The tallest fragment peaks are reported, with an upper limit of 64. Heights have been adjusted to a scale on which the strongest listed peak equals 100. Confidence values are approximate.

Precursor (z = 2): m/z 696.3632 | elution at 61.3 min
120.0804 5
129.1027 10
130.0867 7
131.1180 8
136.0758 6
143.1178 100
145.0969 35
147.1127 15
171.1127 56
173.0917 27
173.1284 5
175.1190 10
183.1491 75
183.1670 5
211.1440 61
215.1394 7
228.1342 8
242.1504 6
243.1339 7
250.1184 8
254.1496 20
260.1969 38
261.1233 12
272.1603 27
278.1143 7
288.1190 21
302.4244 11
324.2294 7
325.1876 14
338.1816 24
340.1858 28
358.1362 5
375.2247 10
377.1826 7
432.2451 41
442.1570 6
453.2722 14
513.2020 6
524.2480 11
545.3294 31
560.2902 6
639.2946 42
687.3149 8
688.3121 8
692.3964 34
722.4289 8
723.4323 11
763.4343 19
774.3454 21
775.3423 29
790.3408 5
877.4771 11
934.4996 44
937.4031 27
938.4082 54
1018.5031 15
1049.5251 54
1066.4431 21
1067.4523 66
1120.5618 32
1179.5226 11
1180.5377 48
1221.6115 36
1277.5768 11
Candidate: AVTADGNAFIGDIK (confident)
Monoisotopic mass: 1390.7092 Da | Mass error: +1.9 ppm | Explained intensity: 49% | Cleavages seen: 12 of 13 | From protein: Inter-alpha-trypsin inhibitor heavy chain H1 (ITIH1, P19827) | Organism: Homo sapiens | Observed mass: 1390.712 Da | Termini: one end was not made by the enzyme
Identified fragments:
120.0804	immonium F
129.1027	y1-H2O
130.0867	y1-NH3
143.1178	a2
145.0969	internal TA-CO
147.1127	y1
171.1127	b2
173.0917	internal TA
254.1496	b3-H2O
260.1969	y2
272.1603	b3
288.1190	internal TAD
325.1876	b4-H2O
358.1362	internal ADGN
375.2247	y3
432.2451	y4
545.3294	y5
692.3964	y6
763.4343	y7
877.4771	y8
934.4996	y9
1049.5251	y10
1120.5618	y11
1221.6115	y12

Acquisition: Organism: Homo sapiens. Sample conditions: material: synovial fluid; clinical group: knee osteoarthritis. The peptides result from digestion with trypsin. Instrument: Q Exactive HF-X; fragmentation: HCD.